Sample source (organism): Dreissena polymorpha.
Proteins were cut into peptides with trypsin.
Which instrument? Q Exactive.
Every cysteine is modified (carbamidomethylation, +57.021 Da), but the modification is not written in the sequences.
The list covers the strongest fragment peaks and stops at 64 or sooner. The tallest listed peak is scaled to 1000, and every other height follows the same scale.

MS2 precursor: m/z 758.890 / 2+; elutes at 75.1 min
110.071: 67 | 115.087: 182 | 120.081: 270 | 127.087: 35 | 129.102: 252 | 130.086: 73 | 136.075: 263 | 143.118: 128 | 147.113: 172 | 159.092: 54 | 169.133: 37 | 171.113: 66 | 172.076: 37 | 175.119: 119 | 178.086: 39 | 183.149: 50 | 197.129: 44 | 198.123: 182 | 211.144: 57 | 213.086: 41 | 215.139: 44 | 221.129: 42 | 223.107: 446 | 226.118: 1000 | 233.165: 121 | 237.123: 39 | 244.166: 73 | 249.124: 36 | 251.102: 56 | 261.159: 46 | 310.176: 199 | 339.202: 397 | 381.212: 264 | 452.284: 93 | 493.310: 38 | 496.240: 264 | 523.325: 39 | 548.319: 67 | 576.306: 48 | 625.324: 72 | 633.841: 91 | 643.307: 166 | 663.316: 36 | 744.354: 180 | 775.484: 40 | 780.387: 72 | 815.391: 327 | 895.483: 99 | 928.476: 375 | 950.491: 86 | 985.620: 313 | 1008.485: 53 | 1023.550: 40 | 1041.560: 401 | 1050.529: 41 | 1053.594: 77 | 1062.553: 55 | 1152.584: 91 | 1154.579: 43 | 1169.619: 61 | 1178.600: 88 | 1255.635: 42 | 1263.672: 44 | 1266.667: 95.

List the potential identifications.
SYPQLLATFN[Deamidated]AYK
Probability correct: 99%

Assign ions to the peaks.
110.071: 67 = unassigned | 115.087: 182 = unassigned | 120.081: 270 = imm. F | 127.087: 35 = unassigned | 129.102: 252 = y1-H2O | 130.086: 73 = y1-NH3 | 136.075: 263 = imm. Y | 143.118: 128 = unassigned | 147.113: 172 = y1 | 159.092: 54 = unassigned | 169.133: 37 = unassigned | 171.113: 66 = unassigned | 172.076: 37 = unassigned | 175.119: 119 = unassigned | 178.086: 39 = unassigned | 183.149: 50 = unassigned | 197.129: 44 = unassigned | 198.123: 182 = PQ-CO internal | 211.144: 57 = unassigned | 213.086: 41 = unassigned | 215.139: 44 = unassigned | 221.129: 42 = TF-CO internal | 223.107: 446 = a2 | 226.118: 1000 = PQ internal | 233.165: 121 = unassigned | 237.123: 39 = unassigned | 244.166: 73 = unassigned | 249.124: 36 = TF internal | 251.102: 56 = b2 | 261.159: 46 = unassigned | 310.176: 199 = y2 | 339.202: 397 = PQL internal | 381.212: 264 = y3 | 452.284: 93 = PQLL internal | 493.310: 38 = unassigned | 496.240: 264 = y4 | 523.325: 39 = PQLLA internal | 548.319: 67 = unassigned | 576.306: 48 = y10-H2O 2+ | 625.324: 72 = y11-NH3 2+ | 633.841: 91 = y11 2+ | 643.307: 166 = y5 | 663.316: 36 = unassigned | 744.354: 180 = y6 | 775.484: 40 = unassigned | 780.387: 72 = unassigned | 815.391: 327 = y7 | 895.483: 99 = unassigned | 928.476: 375 = y8 | 950.491: 86 = unassigned | 985.620: 313 = unassigned | 1008.485: 53 = unassigned | 1023.550: 40 = y9-H2O | 1041.560: 401 = y9 | 1050.529: 41 = unassigned | 1053.594: 77 = unassigned | 1062.553: 55 = unassigned | 1152.584: 91 = y10-NH3 | 1154.579: 43 = unassigned | 1169.619: 61 = y10 | 1178.600: 88 = unassigned | 1255.635: 42 = unassigned | 1263.672: 44 = unassigned | 1266.667: 95 = y11.

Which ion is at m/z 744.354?
The identity of the m/z 744.354 peak is y6: the last 6 residues (TFNAYK), charge 1+.

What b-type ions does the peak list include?
b2.

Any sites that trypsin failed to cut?
None.